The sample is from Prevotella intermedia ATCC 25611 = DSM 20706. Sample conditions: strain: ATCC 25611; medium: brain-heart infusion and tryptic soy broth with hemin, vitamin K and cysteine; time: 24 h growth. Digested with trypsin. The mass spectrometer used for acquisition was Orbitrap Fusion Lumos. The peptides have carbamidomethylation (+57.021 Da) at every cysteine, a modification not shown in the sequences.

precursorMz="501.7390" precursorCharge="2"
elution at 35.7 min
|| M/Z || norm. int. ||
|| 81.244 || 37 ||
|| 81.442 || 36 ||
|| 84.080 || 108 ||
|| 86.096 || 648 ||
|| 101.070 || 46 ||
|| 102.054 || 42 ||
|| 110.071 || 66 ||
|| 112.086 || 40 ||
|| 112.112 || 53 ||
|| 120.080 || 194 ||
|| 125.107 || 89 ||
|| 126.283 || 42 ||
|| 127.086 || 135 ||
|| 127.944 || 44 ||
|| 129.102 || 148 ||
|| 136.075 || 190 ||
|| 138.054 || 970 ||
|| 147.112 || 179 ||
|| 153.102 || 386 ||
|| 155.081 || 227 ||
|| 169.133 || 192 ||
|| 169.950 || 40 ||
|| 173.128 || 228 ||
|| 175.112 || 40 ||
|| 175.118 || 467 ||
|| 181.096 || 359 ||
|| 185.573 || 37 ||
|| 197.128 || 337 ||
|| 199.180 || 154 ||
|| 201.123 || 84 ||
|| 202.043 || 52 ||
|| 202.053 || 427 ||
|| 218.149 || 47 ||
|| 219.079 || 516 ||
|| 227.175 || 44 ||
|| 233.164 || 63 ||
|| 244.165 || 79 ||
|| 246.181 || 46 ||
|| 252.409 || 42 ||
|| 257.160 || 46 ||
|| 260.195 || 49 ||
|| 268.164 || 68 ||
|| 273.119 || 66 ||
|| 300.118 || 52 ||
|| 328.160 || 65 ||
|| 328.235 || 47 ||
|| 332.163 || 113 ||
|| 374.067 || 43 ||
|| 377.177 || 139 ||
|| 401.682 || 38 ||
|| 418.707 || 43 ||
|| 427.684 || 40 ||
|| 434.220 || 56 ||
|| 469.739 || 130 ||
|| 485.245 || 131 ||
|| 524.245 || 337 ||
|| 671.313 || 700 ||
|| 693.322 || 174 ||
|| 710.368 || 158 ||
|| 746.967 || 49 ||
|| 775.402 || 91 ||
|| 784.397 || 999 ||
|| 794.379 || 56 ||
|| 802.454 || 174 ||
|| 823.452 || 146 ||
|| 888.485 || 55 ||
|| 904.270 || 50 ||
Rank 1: AM[+15.9949]LFFSDR (very strong, 99%)
Formula: C45H67N11O13S | Theoretical neutral mass: 1001.4641 Da | Error: -0.6 ppm | Explained intensity: 42% | Bond coverage: 5 of 7 | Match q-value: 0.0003 | Measured neutral mass: 1001.463 Da
Peak labels: 86.096 is imm. L/I, 112.086 is imm. R-17, 120.080 is imm. F, 155.081 is b2-64, 175.118 is y1, 219.079 is b2, 268.164 is b3-64, 273.119 is y2-17, 332.163 is b3, 377.177 is y3, 469.739 is precursor-64^2, 524.245 is y4, 671.313 is y5, 784.397 is y6